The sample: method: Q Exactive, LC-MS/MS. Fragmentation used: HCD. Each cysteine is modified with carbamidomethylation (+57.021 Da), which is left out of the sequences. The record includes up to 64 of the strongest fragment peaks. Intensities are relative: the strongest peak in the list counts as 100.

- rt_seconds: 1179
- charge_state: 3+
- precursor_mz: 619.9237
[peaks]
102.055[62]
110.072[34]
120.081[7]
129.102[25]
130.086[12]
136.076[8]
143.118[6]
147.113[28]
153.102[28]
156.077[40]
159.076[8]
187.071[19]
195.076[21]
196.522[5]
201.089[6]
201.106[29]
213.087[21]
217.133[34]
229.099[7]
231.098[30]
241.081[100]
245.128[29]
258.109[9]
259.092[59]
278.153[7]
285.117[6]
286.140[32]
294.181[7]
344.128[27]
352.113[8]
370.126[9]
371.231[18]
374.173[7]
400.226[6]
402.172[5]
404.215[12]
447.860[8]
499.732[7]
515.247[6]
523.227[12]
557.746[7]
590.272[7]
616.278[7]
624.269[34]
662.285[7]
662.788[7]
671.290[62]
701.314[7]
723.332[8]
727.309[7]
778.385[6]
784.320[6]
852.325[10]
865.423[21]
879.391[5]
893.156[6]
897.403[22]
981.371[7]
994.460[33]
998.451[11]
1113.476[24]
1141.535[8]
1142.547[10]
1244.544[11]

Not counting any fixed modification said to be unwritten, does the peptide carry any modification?
Negative.

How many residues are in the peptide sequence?
The peptide is 16 residues long.

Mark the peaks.
156.077 y1 +H
285.117 y2 +E
523.227 y4 +HT
624.269 y5 +T
723.332 y6 +V
897.403 y8 +SS
998.451 y9 +T
499.732 y9++
1113.476 y10 +D
671.290 y12++ +PM
259.092 b2 +EE
879.391 y8-H2O
662.285 y12-H2O++
241.081 b2-H2O
370.126 b3-H2O
102.055 a1
231.098 a2
201.106 int PM-CO
229.099 int PM
344.128 int PMD
110.072 imm H
662.788 y12-H2O++ M+1

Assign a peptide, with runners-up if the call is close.
EEEEPMDTSSVTHTEH (highly likely)

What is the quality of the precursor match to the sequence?
Compared with the calculated m/z (619.9196), the error amounts to +6.6 ppm.